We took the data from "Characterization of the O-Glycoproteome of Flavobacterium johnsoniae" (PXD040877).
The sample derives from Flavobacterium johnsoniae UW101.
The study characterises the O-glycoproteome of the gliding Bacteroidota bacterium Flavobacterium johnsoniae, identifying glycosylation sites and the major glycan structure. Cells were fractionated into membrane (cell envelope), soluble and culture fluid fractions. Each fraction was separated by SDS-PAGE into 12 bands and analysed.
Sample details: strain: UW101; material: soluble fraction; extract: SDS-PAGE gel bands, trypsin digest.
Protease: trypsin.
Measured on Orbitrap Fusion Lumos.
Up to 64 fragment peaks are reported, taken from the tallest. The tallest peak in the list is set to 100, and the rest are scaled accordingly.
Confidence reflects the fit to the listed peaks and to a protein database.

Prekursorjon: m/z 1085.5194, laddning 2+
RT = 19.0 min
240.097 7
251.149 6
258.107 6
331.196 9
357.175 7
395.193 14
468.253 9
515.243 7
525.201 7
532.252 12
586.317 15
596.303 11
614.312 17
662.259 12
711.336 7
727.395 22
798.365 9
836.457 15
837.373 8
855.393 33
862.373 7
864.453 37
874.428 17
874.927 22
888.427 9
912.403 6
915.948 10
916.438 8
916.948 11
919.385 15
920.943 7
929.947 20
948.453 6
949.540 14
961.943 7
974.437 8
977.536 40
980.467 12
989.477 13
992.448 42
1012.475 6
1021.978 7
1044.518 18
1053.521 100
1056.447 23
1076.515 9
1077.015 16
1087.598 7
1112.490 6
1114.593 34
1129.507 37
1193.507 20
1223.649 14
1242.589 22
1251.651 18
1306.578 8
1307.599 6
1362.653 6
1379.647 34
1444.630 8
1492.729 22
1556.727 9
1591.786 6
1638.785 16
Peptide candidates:
1) KEQEVIHLHHGSGGEHM(+15.99)TK: 99%
Modified residues: oxidation on M17
Calculated mass: 2169.0385 Da
Share of listed intensity explained: 74%
Bonds covered: 12 of 18
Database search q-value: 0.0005
Neutral mass: 2169.024 Da
Cleavage: one end was not made by the enzyme
Residues the ladder does not order: K1-E4, S12-E15
Peak assignments: 331.196 y(3)-CH4SO; 357.175 int QEV; 395.193 y(3); 468.253 y(4)-CH4SO; 515.243 b(4); 532.252 y(4); 586.317 a(5); 596.303 b(5)-H2O; 614.312 b(5); 711.336 y(7)-CH4SO; 727.395 b(6); 798.365 y(8)-CH4SO; 836.457 a(7); 855.393 y(9)-CH4SO; 862.373 y(8); 864.453 b(7); 888.427 b(16)++; 919.385 y(9); 949.540 a(8); 961.943 b(17)++; 977.536 b(8); 992.448 y(10)-CH4SO; 1012.475 b(18)++; 1053.521 prec-CH4SO++; 1056.447 y(10); 1076.515 prec-H2O++; 1077.015 prec-NH3++; 1114.593 b(9); 1129.507 y(11)-CH4SO; 1193.507 y(11); 1242.589 y(12)-CH4SO; 1251.651 b(10); 1306.578 y(12); 1379.647 y(13)-CH4SO; 1492.729 b(14)-NH3; 1556.727 y(14); 1638.785 b(15)